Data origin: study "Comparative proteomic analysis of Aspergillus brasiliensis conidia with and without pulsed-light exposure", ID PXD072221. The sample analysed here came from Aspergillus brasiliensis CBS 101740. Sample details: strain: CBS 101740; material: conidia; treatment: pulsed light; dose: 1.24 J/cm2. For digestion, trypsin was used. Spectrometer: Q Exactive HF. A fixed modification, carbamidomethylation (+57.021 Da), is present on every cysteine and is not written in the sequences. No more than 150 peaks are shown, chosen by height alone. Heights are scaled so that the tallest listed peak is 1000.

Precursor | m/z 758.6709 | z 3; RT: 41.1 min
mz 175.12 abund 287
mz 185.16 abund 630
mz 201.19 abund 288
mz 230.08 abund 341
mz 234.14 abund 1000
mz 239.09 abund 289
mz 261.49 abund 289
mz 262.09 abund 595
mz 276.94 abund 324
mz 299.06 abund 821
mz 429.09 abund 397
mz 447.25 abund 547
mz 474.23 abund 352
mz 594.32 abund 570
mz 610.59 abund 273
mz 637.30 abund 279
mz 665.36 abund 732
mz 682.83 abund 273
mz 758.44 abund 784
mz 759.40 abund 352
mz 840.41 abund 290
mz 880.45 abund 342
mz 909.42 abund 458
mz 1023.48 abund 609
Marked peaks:
ion	m/z
y2 +SK	234.14
y4 +NV	447.25
y5 +F	594.32
y6 +A	665.36
y8 +DE	909.42
y9 +N	1023.48
b4	474.23
b5 +Y	637.30
a2	185.16
ND internal	230.08
NM(ox) internal	262.09
Best candidate: LVNM(ox)YQENDQNDEAFNVSK [0.90]
Modifications: oxidation on M4
Calculated mass: 2272.9906 Da
Explained intensity: 55%
Cleavages seen: 8 of 18
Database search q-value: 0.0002
From protein: Nephrocystin 3-like N-terminal domain-containing protein (ASPBRDRAFT_162737, A0A1L9U5M6)
Residues: 840-858
Precursor neutral mass: 2272.991 Da
Order not fixed by the main ion series: L1-M4, Q6-Q10, D12-E13, N16-V17, S18-K19